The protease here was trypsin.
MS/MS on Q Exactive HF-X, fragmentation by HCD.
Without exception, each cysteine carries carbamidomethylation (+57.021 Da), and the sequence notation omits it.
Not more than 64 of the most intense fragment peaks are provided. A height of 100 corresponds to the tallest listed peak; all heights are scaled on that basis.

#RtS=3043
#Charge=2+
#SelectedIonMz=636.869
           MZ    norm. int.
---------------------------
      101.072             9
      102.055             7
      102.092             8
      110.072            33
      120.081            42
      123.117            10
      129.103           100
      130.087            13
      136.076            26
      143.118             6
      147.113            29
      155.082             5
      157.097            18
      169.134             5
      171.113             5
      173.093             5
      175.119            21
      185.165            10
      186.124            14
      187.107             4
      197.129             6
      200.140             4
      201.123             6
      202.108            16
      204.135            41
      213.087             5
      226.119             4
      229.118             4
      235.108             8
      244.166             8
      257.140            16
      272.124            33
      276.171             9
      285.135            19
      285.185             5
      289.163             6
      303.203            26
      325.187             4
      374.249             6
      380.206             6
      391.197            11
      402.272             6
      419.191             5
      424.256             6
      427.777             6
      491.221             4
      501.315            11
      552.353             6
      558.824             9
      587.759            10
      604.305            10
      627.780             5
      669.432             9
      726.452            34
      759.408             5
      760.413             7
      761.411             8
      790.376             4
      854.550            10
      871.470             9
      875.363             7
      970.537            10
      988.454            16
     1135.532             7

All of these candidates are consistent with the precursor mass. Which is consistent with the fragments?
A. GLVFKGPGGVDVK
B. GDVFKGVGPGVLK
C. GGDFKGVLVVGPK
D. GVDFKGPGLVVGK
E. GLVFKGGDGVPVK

Answer: D (GVDFKGPGLVVGK). Count the b and y ions that match: 2 for A, 10 for B, 2 for C, 16 for D and 2 for E.

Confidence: confident
Peak labels:
- 120.081: immonium F
- 129.103: a2
- 130.087: y1-17
- 143.118: int(GL-28)
- 147.113: y1
- 155.082: int(GP)
- 157.097: b2
- 171.113: int(GL)
- 186.124: y2-18
- 187.107: y2-17
- 204.135: y2
- 272.124: b3
- 276.171: int(FK)
- 303.203: y3
- 325.187: int(GPGL)
- 391.197: a4
- 402.272: y4
- 419.191: b4
- 427.777: y9^2
- 501.315: y10^2
- 558.824: y11^2
- 604.305: b6
- 669.432: y7
- 726.452: y8
- 854.550: y9
- 871.470: b9
- 970.537: b10